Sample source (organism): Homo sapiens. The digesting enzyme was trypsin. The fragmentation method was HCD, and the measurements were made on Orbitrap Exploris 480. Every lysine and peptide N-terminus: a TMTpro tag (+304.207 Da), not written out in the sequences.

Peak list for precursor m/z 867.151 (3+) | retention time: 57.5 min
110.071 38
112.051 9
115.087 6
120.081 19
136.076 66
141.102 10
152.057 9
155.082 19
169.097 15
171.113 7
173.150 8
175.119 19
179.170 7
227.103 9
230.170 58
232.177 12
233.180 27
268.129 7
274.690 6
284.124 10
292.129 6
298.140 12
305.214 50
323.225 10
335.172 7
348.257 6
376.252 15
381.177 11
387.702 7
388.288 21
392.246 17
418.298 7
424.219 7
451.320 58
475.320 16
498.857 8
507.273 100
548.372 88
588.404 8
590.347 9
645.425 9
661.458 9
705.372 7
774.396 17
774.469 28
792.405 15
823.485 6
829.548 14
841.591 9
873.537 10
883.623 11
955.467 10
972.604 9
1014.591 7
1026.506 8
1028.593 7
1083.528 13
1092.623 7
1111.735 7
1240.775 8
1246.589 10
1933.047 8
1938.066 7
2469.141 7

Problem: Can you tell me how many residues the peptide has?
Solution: The peptide is 15 residues long.

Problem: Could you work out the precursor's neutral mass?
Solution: Take the m/z, subtract 1.00728, multiply what remains by 3, and you get 2598.431 Da.

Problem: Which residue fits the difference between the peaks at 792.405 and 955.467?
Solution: Spacing 163.062 -> tyrosine (Y), residue mass 163.063.

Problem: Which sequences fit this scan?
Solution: SDPTSYAGYIEDLKK (prob. 0.99)

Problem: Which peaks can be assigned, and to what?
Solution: 136.08 -> imm. Y | 292.13 -> internal YAG | 305.21 -> whole tag | 392.25 -> b1 | 451.32 -> y1 | 498.86 -> y3++ | 507.27 -> b2 | 705.37 -> b4 | 774.40 -> b5-H2O | 792.41 -> b5 | 883.62 -> y2 | 955.47 -> b6 | 1026.51 -> b7 | 1083.53 -> b8 | 1111.74 -> y4 | 1240.78 -> y5 | 1246.59 -> b9

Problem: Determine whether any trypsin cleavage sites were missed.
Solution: Total missed: 1 (after K14).